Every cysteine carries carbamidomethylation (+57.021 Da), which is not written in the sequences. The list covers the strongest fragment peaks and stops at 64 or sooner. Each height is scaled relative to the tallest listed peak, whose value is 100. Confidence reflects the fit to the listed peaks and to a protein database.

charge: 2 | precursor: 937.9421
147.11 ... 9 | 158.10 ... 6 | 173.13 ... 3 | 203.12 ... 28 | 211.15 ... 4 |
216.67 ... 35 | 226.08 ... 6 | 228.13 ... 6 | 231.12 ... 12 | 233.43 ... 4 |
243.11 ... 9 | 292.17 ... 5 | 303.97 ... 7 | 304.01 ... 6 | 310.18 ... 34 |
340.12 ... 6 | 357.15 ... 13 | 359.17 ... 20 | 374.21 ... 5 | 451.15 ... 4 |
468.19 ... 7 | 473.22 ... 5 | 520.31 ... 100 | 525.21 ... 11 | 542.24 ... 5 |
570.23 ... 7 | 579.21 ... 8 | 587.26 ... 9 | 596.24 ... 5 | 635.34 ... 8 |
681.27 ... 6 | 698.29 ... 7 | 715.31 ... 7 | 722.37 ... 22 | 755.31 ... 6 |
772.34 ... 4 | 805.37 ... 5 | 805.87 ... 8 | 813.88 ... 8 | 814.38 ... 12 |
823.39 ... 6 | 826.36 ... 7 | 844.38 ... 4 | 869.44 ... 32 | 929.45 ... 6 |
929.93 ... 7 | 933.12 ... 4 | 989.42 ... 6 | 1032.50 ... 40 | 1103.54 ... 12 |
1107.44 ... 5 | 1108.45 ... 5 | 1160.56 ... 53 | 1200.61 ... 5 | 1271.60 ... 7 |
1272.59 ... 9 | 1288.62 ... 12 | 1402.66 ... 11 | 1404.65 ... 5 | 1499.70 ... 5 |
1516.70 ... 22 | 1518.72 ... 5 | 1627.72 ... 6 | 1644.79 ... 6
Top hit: MVQNNQGAYFSDPIYK 99%
Modifications: none
Monoisotopic mass: 1873.8669 Da
Mass error: +1.5 ppm
Matched intensity: 74%
Residues the ladder does not order: M1-V2, P13-I14
Marked peaks: 520.31: y4; 1160.56: y10; 1032.50: y8; 310.18: y2; 869.44: y7; 203.12: a2; 722.37: y6; 1516.70: y13; 359.17: b3; 357.15: internal QNN; 231.12: b2; 814.38: y14-17^2+; 1288.62: y11; 1103.54: y9; 1402.66: y12; 243.11: internal QN; 587.26: b5; 147.11: y1; 635.34: y5; 813.88: y14-18^2+; 1271.60: y11-17; 826.36: b8-17; 698.29: b6-17; 715.31: b6; 570.23: b5-17; 1627.72: y14-17; 228.13: internal VQ; 755.31: b7-17; 1644.79: y14; 989.42: b9-17; 473.22: b4; 374.21: internal PIY; 1499.70: y13-17; 292.17: y2-18; 211.15: internal PI; 772.34: b7

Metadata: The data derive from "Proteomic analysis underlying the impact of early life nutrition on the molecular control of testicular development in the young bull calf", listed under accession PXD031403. Taxonomy: Bos taurus. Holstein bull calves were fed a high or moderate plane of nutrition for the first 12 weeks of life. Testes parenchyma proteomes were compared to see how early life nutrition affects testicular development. Sample details: material: testes parenchyma. The digestion used trypsin. Instrument used: Q Exactive. Fragmentation used: HCD.